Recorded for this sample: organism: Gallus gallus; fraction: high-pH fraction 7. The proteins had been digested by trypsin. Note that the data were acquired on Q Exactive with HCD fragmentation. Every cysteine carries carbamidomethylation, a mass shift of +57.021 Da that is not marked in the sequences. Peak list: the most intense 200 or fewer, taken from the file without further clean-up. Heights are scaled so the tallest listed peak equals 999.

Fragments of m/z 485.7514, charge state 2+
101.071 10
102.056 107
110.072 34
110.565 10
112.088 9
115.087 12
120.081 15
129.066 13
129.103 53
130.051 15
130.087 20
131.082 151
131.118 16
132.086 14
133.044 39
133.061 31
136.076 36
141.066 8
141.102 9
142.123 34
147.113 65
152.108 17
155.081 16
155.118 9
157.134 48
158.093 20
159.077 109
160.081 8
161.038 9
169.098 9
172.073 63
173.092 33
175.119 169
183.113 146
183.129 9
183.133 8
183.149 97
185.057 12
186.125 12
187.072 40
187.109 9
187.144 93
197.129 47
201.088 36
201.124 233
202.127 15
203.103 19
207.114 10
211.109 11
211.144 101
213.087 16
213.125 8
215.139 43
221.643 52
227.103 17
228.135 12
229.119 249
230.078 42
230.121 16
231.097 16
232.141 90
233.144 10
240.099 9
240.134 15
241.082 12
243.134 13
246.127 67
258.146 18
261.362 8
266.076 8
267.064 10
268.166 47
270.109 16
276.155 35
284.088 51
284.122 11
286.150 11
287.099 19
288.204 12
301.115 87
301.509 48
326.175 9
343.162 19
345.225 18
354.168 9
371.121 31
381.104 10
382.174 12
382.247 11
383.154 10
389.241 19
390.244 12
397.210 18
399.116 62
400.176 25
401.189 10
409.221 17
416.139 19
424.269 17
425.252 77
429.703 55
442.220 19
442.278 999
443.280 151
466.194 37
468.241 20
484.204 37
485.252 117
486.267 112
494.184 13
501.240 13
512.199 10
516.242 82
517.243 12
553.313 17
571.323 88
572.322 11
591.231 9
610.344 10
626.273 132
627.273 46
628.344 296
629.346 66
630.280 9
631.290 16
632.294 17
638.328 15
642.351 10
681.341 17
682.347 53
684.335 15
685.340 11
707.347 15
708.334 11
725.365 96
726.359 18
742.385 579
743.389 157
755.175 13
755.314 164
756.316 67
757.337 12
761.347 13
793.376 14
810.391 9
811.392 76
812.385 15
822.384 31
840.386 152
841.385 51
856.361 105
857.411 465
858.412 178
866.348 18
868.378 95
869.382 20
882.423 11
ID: LDNGEPLGR
ID confidence: 99%
Lower-ranked matches: nothing close
Mods: none | Formula: C40H67N13O15 | Monoisotopic mass: 969.4880 Da | Mass error: +0.3 ppm | Bonds covered: 8 of 8
Marked peaks: E immonium = 102.056 | R-NH3 immonium = 112.088 | y1-NH3 = 158.093 | internal-GE-CO = 159.077 | internal-GE-CO isotope = 160.081 | internal-NG = 172.073 | y1 = 175.119 | internal-PL-CO = 183.149 | internal-GE = 187.072 | a2 = 201.124 | a2 isotope = 202.127 | b2-H2O = 211.109 | internal-PL = 211.144 | y4^2 = 221.643 | internal-EP = 227.103 | b2 = 229.119 | internal-DN = 230.078 | b2 isotope = 230.121 | y2 = 232.141 | y2 isotope = 233.144 | internal-PLG = 268.166 | internal-DNG = 287.099 | internal-NGE = 301.115 | b3 = 343.162 | y3 = 345.225 | b4-H2O = 382.174 | b4-NH3 = 383.154 | internal-GEPL = 397.210 | internal-DNGE = 416.139 | y4-H2O = 424.269 | y4-NH3 = 425.252 | y4 = 442.278 | y4 isotope = 443.280 | b5-NH3 = 512.199 | y5-H2O = 553.313 | y5 = 571.323 | y5 isotope = 572.322 | b6 = 626.273 | b6 isotope = 627.273 | y6 = 628.344 | y6 isotope = 629.346 | y7-NH3 = 725.365 | y7 = 742.385 | y7 isotope = 743.389 | y8-NH3 = 840.386 | y8-NH3 isotope = 841.385 | y8 = 857.411 | y8 isotope = 858.412